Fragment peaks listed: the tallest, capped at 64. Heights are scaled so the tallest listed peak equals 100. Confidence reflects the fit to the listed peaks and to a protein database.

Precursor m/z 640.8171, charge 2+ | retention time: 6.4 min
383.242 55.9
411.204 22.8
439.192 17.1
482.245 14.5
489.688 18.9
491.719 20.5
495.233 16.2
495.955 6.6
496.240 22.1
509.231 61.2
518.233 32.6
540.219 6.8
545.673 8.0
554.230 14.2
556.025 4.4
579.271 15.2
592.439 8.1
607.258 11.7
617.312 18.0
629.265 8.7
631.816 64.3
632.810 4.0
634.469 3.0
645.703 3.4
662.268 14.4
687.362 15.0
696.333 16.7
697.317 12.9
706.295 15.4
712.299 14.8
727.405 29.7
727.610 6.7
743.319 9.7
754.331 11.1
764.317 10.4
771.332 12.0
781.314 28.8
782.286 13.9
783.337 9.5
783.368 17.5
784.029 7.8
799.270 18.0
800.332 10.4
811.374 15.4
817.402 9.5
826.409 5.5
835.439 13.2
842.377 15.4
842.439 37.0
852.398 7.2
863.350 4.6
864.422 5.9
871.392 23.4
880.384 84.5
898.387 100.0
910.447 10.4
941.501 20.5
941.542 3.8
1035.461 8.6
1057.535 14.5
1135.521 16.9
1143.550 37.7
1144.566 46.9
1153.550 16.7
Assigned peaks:
| m/z | ion |
|---|---|
| 383.24 | y3 +HVK |
| 727.41 | y7 |
| 842.44 | y8 +D |
| 941.50 | y9 +V |
| 1143.55 | y11 +SD |
| 439.19 | b4 |
| 554.23 | b5 +D |
| 712.30 | b7 +AS |
| 898.39 | b9 +SV |
| 1035.46 | b10 +H |
| 518.23 | b10^2 |
| 607.26 | b6-18 |
| 781.31 | b8-18 |
| 880.38 | b9-18 |
| 509.23 | b10-18^2 |
| 631.82 | prec-18^2 |
Suggested sequence: HSDVDASSVHVK
Assignment confidence: 0.99
Not ruled out: none in contention
Modified residues: none
Calculated mass: 1279.6157 Da
Bonds covered: 7 of 11
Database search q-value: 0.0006
From protein: Propionyl-CoA carboxylase alpha chain, mitochondrial (Pcca, Q91ZA3)
Neutral mass: 1279.620 Da
Cleavage: one end was not made by the enzyme
Order not fixed by the main ion series: S2-D3, A6-S7, S8-V9, V11-K12

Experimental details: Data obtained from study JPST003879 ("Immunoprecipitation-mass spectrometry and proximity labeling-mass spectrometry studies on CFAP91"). The biological source of the sample is Mus musculus. Cleaved with trypsin.